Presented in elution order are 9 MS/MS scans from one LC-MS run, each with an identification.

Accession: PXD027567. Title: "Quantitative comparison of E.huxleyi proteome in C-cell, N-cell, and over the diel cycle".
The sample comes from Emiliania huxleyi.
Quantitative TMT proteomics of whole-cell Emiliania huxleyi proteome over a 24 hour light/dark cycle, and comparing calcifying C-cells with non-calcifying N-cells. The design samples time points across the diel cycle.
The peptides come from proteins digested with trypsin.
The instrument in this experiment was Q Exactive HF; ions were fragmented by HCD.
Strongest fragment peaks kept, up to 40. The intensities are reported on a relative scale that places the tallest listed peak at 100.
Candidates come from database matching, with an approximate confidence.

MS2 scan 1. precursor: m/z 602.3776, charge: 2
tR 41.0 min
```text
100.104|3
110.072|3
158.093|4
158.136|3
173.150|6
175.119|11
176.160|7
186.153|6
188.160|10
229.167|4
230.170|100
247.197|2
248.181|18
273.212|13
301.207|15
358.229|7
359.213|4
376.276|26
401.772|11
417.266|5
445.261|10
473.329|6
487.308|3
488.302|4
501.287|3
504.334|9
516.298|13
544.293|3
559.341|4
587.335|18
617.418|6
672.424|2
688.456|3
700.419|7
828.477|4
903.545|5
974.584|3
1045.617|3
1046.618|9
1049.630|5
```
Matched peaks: intact tag 230.170; y1 376.276; b5 587.335; b1 301.207; b4 516.298; a1 273.212; b3 445.261; y2 504.334; b2 358.229; b6 700.419; y3 617.418; y7 903.545; a3 417.266; a4 488.302; b7 828.477; a5 559.341; y2-NH3 487.308; y4 688.456; a6 672.424
Ranked matches:
#1 (tmt)-AGSAALQK(tmt)	0.99
Bonds covered: 7 of 7; Source protein: Uncharacterized protein (EMIHUDRAFT_448744, R1CLB6); Order not shown by the fragments: none

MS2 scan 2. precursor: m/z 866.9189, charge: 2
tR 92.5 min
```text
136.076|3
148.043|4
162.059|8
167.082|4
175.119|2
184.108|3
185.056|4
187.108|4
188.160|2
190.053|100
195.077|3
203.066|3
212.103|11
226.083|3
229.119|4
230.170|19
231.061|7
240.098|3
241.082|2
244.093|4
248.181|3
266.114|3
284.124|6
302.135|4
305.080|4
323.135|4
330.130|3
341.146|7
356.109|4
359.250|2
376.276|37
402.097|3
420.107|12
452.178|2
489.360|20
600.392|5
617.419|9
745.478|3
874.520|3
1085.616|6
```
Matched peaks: b1 190.053; y1 376.276; y2 489.360; intact tag 230.170; b3 420.107; int. PN 212.103; y3 617.419; a1 162.059; int. DD 231.061; int. EPN 341.146; y7 1085.616; y3-NH3 600.392; b2 305.080; int. VE 229.119; b3-CH4SO 356.109; int. NE 244.093; int. EPN-H2O 323.135; int. DDV 330.130; y4 745.478; int. NE-H2O 226.083; int. DD-CO 203.066; b3-H2O 402.097; y5 874.520; int. PN-CO 184.108; b2-CH4SO 241.082; y1-NH3 359.250
Ranked matches:
#1 (ac)-M(ox)DDVEPNEQQLK(tmt)	0.99
Bonds covered: 9 of 11; Source protein: Mitochondrial import inner membrane translocase subunit (EMIHUDRAFT_64409, R1CW10); Order not shown by the fragments: V4-E5, P6-N7

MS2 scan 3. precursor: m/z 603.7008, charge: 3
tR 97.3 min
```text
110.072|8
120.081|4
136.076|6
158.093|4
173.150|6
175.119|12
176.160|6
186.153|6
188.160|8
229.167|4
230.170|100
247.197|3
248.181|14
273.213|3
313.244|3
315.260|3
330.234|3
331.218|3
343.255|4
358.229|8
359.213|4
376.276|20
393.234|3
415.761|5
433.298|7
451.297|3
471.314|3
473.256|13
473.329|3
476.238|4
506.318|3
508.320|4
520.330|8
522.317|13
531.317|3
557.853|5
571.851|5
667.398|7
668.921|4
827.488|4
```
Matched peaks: intact tag 230.170; y1 376.276; b5^2+ 522.317; b2 473.256; y3 520.330; b1 358.229; y2 433.298; y4 667.398; b6^2+ 571.851; b3^2+ 415.761; immonium F 120.081; y8^2+ 668.921; a1 330.234
Ranked matches:
#1 (tmt)-QDK(tmt)VNVFSGK(tmt)	0.99
Bonds covered: 8 of 9; Order not shown by the fragments: V4-N5

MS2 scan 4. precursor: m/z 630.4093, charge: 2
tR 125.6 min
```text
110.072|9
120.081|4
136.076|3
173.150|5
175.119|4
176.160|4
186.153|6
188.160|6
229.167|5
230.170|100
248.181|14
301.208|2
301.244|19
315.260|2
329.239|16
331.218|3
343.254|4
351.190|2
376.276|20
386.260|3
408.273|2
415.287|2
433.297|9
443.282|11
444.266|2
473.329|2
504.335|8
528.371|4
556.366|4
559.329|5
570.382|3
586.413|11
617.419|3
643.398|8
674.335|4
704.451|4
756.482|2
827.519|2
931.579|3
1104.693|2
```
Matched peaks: intact tag 230.170; y1 376.276; a1 301.244; b1 329.239; b2 443.282; y2 433.297; b4 643.398; y3 504.335; a3 528.371; y5 704.451; b3 556.366; y4 617.419; y7 931.579; b5 756.482; b6 827.519; a2 415.287
Ranked matches:
#1 (tmt)-VNLSLAGK(tmt)	0.99
Bonds covered: 7 of 7; Order not shown by the fragments: none

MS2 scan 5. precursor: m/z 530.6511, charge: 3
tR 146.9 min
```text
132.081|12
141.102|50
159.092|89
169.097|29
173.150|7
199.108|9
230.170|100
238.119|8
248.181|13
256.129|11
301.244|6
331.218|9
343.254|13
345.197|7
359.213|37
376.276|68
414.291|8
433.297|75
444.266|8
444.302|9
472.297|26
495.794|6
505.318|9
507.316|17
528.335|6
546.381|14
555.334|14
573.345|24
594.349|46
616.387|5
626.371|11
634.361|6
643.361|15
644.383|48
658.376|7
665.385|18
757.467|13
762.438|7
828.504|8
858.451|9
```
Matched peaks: intact tag 230.170; y1 376.276; int. AP-CO 141.102; b4 644.383; y3 594.349; b1 359.213; int. AP 169.097; b2 472.297; b3 573.345; y4 665.385; y2 507.316; b3-H2O 555.334; b5 757.467; int. PAS 256.129; b4-H2O 626.371; a1 331.218; a2 444.302; b6 828.504; int. PAS-H2O 238.119; y5 762.438; a4 616.387
Ranked matches:
#1 (tmt)-EITALAPASMK(tmt)	0.99
Bonds covered: 10 of 10; Order not shown by the fragments: none

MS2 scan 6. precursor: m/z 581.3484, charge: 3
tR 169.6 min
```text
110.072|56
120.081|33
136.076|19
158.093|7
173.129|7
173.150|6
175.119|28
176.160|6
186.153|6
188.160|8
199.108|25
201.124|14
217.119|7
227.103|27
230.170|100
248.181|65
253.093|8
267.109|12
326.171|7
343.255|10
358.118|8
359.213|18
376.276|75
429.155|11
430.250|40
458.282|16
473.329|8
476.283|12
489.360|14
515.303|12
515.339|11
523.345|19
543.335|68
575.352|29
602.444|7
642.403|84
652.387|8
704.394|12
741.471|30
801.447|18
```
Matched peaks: intact tag 230.170; b4 642.403; b3 543.335; b2 430.250; b5 741.471; y5 575.352; y1 175.119; y7 801.447; b1 359.213; y4 476.283; y6 704.394; a3 515.339; y1-NH3 158.093; int. PEV 326.171
Ranked matches:
#1 (tmt)-EAIVVVTPEVTSIR	0.99
Bonds covered: 10 of 13; Source protein: Putative septum site-determining protein MinD (minD, Q4G386); Order not shown by the fragments: V6-T7, T11-I13

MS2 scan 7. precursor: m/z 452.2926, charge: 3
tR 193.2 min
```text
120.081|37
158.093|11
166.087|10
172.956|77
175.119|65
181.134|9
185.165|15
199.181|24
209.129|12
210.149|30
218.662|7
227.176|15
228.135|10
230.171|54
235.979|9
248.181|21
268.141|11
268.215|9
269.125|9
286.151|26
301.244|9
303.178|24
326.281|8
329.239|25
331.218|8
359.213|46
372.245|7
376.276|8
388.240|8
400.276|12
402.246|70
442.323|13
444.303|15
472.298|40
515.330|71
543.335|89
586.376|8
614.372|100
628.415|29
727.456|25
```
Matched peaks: b4 614.372; b3 543.335; y4 515.330; y3 402.246; y1 175.119; intact tag 230.171; b1 359.213; b2 472.298; y5 628.415; y2-NH3 286.151; b5 727.456; int. LL-CO 199.181; y2 303.178; int. LL 227.176; a2 444.303; y1-NH3 158.093; int. VQ 228.135; a4 586.376; a1 331.218
Ranked matches:
#1 (tmt)-EIAALLLVQR	0.99
Bonds covered: 9 of 9; Source protein: CbbX (cbbx, Q4G379); Order not shown by the fragments: none

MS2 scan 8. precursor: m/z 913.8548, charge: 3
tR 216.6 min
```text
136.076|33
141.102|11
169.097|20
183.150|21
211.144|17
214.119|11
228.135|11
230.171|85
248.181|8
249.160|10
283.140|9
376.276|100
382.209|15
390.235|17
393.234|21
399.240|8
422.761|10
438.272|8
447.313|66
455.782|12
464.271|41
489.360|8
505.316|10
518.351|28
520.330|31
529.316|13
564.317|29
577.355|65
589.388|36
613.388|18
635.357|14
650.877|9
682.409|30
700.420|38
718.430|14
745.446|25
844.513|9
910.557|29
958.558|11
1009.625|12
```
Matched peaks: y1 376.276; intact tag 230.171; b5 700.420; immonium Y 136.076; y3 520.330; b5-H2O 682.409; y9^2+ 564.317; b7 910.557; b4 613.388; y4 635.357; b8 1009.625; int. PAN 283.140; int. PLVQ 438.272
Ranked matches:
#1 (tmt)-VNGLSPLVQYIGAAPPANIDGSK(tmt)	0.90
Bonds covered: 8 of 22; Order not shown by the fragments: V1-L4, P6-L7, Q9-A14, P15-I19, G21-S22

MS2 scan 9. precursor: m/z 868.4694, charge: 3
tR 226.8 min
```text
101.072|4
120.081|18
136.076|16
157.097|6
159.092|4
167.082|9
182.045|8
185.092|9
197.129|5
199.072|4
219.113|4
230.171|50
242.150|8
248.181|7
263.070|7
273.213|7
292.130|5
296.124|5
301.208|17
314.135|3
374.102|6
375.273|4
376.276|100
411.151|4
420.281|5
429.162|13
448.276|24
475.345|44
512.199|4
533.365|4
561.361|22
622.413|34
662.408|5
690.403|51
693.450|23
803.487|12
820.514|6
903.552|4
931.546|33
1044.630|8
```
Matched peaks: y1 376.276; b4 690.403; intact tag 230.171; y2 475.345; y3 622.413; b6 931.546; b2 448.276; y4 693.450; b3 561.361; immonium F 120.081; b1 301.208; immonium Y 136.076; int. PSED 429.162; b5 803.487; int. PS-H2O 167.082; int. PS 185.092; b7 1044.630; int. LQ 242.150; int. DM(ox) 263.070; a1 273.213; int. PS-CO 157.097; a4 662.408; int. PSE-H2O 296.124; int. YQ 292.130; a2 420.281; a3 533.365; int. AF 219.113; a6 903.552; immonium Q 101.072; int. PSE 314.135
Ranked matches:
#1 (tmt)-AFLELQLPSEDM(ox)YQAFVK(tmt)	0.99
Bonds covered: 11 of 17; Order not shown by the fragments: P8-Q14